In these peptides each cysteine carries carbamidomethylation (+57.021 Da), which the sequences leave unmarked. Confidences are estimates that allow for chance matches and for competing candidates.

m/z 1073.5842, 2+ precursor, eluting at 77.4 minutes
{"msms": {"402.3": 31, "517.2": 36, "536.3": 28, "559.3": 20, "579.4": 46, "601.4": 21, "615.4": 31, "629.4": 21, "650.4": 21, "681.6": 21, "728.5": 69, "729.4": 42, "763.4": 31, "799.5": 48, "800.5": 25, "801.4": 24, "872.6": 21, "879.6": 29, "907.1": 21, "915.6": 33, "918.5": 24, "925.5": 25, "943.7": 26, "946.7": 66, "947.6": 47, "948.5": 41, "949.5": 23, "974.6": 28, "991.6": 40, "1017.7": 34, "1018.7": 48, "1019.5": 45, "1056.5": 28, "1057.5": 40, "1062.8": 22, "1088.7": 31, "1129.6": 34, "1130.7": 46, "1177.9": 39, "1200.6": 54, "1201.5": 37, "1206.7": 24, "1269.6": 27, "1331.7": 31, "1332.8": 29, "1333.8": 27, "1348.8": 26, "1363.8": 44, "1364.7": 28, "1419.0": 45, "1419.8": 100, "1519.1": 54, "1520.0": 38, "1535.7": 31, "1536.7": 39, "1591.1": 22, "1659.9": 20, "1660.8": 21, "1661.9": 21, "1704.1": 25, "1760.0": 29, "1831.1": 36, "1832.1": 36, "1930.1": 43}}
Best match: MLAELAVSDQAAFAQLVAVAK
Reliability: 0.98
Modified residues: none
Chemical formula: C96H160N24O29S
Error: +1.6 ppm
Source protein: Large ribosomal subunit protein bL20 (rplT, U1F8W7)
Precursor neutral mass: 2145.154 Da
Order not fixed by the main ion series: M1-A3, E4-A6, D9-Q10, A14-L16, V17-K21
Peak identities:
799.5	y8
946.7	y9
1017.7	y10
1088.7	y11
1331.7	y13
1419.0	y14
1831.1	y18
629.4	b6
1129.6	b11
1200.6	b12
1659.9	b16
907.1	y18-18^2
601.4	a6
728.5	y7 or b7
800.5	y8 isotope
947.6	y9 isotope
1201.5	b12 isotope
1332.8	y13 isotope
1660.8	b16 isotope
1832.1	y18 isotope

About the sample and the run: Origin (species): Cutibacterium granulosum DSM 20700. The enzyme used for digestion was trypsin. The fragmentation method was CID, and the measurements were made on Orbitrap Fusion Lumos. Fragment masses are of low resolution, good to about 0.5 m/z.